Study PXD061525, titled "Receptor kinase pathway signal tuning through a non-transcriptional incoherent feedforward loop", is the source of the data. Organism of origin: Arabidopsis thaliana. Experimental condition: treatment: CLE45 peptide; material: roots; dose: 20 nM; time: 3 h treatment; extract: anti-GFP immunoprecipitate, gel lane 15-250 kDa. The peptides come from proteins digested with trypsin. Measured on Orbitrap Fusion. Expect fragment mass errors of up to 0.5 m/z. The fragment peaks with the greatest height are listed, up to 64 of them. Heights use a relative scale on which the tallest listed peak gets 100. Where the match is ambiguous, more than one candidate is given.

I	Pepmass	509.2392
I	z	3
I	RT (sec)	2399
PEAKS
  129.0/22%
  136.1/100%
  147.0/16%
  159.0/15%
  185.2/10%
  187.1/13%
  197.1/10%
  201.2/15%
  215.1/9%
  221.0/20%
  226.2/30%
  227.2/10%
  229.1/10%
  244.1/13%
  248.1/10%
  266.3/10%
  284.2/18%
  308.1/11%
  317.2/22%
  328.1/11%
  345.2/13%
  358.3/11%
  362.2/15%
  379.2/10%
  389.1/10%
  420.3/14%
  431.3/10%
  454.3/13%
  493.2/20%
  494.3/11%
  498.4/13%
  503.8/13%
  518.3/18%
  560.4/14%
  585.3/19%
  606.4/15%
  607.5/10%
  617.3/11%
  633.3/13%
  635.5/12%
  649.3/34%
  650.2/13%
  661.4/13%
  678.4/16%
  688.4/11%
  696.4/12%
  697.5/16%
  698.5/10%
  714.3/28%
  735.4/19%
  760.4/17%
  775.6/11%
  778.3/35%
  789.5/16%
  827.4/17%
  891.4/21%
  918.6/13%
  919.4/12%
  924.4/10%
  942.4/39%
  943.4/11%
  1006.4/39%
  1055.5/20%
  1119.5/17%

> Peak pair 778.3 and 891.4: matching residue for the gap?
The two peaks differ by 113.1; this matches leucine or isoleucine (L/I), residue mass 113.1.

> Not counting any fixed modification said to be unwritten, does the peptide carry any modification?
Yes - oxidation on M11.

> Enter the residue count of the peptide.
Peptide length = 13 residues.

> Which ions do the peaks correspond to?
y1 +K at 147.0, y2 +H at 284.2, y3 +M[+15.9949] at 431.3, y4 +S at 518.3, y5 +M at 649.3, y6 +E at 778.3, y7 +I at 891.4, y8 +D at 1006.4, y8++ at 503.8, y9 +I at 1119.5, y9++ at 560.4, b2 +YG at 221.0, b3 +S at 308.1, b4-H2O at 389.1, a4 at 379.2, imm. Y at 136.1, y5 iso1 at 650.2

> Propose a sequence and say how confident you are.
1. YGSVIDIEMSM[+15.9949]HK, firm

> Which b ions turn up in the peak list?
b2 and b3.

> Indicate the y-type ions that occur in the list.
y1, y2, y3, y4, y5, y6, y7, y8 and y9.

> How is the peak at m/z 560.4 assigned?
m/z 560.4 is labelled y9++, which refers to the last 9 residues (IDIEMSMHK), charge 2+.

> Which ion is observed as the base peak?
It is imm. Y at m/z 136.1: the immonium ion of tyrosine.